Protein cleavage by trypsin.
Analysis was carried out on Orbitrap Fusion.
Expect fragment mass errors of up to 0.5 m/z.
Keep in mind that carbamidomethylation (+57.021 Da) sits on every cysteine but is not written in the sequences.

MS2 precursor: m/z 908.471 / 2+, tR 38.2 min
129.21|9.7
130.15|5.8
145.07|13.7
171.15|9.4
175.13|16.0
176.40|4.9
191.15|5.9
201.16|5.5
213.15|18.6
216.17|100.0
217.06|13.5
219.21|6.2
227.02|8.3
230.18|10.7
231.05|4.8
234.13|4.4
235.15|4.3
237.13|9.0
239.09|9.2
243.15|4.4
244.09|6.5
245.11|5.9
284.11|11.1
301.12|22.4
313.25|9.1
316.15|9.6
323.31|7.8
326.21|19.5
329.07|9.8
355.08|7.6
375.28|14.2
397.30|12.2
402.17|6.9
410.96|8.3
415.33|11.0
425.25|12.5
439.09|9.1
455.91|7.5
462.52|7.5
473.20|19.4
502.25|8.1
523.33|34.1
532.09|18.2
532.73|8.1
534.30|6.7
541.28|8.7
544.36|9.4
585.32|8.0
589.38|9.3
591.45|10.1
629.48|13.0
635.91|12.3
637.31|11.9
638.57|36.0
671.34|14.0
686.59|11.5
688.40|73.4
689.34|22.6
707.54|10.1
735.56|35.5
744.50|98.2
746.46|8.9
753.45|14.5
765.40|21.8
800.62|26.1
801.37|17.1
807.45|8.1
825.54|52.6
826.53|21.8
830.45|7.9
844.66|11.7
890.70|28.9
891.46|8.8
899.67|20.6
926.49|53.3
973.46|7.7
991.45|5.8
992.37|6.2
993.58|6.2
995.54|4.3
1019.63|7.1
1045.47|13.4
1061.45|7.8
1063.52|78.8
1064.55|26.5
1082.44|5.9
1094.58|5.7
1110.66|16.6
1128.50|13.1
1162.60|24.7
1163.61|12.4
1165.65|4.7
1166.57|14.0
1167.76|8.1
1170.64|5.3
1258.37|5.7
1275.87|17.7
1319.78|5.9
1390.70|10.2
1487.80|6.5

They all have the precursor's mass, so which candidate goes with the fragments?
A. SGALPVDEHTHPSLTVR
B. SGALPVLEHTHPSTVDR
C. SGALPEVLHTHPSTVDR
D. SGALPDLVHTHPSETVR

SGALPDLVHTHPSETVR, candidate D.

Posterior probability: 0.99
Ion assignments:
  216.17 b3+
  744.50 y13++
  1063.52 y9+
  688.40 y6+
  926.49 y8+
  825.54 y7+
  638.57 y11++
  735.56 b8-H2O+ or y13-H2O++
  523.33 b6-H2O+
  890.70 b9+
  1064.55 y9+ isotope
  1162.60 y10+
  689.34 y6+ isotope
  301.12 a4+
  826.53 y7+ isotope
  899.67 p-H2O++
  1275.87 y11+
  1110.66 b11-H2O+
  175.13 y1+
  753.45 b8+
  375.28 y3+
  671.34 y6-NH3+
  145.07 b2+
  1045.47 y9-H2O+
  1128.50 b11+
  1163.61 y10+ isotope
  1390.70 y12+
  591.45 y5+
  329.07 b4+
  541.28 b6+
  807.45 y7-H2O+
  973.46 b10-H2O+
  1487.80 y13+
  991.45 b10+